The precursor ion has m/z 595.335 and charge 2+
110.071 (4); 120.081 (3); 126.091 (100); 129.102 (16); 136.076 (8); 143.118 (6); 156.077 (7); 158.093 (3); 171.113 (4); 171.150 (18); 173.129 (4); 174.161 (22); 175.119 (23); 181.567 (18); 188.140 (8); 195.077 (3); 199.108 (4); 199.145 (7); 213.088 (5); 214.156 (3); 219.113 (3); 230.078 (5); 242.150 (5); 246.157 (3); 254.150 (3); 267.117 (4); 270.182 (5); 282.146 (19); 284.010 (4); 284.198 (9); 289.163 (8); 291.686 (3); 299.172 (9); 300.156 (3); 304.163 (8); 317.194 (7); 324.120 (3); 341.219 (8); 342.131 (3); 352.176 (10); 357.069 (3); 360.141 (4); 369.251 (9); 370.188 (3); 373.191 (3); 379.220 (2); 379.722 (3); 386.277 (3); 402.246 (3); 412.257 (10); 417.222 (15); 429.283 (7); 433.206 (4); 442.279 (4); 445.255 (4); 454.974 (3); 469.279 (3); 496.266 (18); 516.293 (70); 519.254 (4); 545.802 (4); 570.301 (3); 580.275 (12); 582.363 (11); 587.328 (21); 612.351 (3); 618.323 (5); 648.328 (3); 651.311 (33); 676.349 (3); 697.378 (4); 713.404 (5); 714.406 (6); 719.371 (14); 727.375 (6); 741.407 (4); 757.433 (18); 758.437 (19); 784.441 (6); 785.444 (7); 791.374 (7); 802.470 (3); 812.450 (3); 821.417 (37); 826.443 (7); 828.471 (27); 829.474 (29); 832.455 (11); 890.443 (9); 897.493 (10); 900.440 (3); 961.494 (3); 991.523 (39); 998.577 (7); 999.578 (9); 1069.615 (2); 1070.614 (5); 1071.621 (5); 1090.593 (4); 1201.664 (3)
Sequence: VVK[Acetyl]K[Acetyl]AFEER
Confidence in the match: 0.90
Close rivals: none found
Modified residues: acetylation on K3 and acetylation on K4
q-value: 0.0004
Observed mass: 1188.655 Da
Order not shown by the fragments: none
Fragment matches: {"175.119": "y1", "304.163": "y2", "433.206": "y3", "580.275": "y4", "651.311": "y5", "821.417": "y6", "991.523": "y7", "496.266": "y7 2+", "1090.593": "y8", "545.802": "y8 2+", "199.145": "b2", "369.251": "b3", "270.182": "b4 2+", "158.093": "y1-NH3", "171.150": "a2", "412.257": "int K[Acetyl]K[Acetyl]A", "120.081": "F immonium", "126.091": "K(ac)-NH3 immonium", "143.118": "K(ac) immonium"}

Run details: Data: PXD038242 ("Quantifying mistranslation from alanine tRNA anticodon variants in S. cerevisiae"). The sample analysed here came from Saccharomyces cerevisiae. Conditions of this sample: material: cells; medium: medium lacking leucine and uracil. Cleavage enzyme: trypsin. Mass spectrometer: Orbitrap Eclipse. Fragmentation method: HCD.